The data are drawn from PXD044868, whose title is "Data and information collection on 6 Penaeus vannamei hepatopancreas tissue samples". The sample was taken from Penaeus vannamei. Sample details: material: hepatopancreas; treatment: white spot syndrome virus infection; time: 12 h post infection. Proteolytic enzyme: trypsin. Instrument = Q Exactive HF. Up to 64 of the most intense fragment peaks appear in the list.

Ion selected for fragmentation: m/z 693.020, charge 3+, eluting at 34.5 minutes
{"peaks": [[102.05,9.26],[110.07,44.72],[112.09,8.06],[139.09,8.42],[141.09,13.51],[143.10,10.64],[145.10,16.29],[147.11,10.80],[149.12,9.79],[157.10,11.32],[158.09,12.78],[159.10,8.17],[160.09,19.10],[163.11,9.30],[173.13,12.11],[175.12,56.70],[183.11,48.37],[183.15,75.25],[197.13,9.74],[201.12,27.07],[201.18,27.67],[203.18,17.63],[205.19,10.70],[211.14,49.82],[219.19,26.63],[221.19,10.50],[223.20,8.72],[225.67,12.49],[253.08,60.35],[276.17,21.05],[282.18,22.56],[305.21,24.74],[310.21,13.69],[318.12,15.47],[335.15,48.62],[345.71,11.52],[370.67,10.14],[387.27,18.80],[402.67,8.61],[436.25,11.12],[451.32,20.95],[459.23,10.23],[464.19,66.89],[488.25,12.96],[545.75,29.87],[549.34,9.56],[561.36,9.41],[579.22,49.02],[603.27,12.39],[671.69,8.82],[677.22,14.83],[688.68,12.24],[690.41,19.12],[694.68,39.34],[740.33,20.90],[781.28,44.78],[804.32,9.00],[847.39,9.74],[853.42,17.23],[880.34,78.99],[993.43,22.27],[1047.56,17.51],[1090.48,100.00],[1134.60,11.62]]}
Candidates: {"K(itraq8)QELEDILHDM(ox)ETR": "45%", "something else": "55%"}
Precursor neutral mass: 2076.038 Da
Fragment annotation: [(102.05, "immonium E"), (110.07, "immonium H"), (112.09, "immonium R-NH3"), (158.09, "y1-NH3"), (175.12, "y1"), (276.17, "y2"), (305.21, "tag ion"), (345.71, "b3²⁺"), (370.67, "y6-CH4SO²⁺"), (402.67, "y6²⁺"), (561.36, "b2"), (603.27, "y5-CH4SO"), (671.69, "parent-CH4SO³⁺"), (690.41, "b3"), (740.33, "y6-CH4SO"), (804.32, "y6"), (1047.56, "b6")]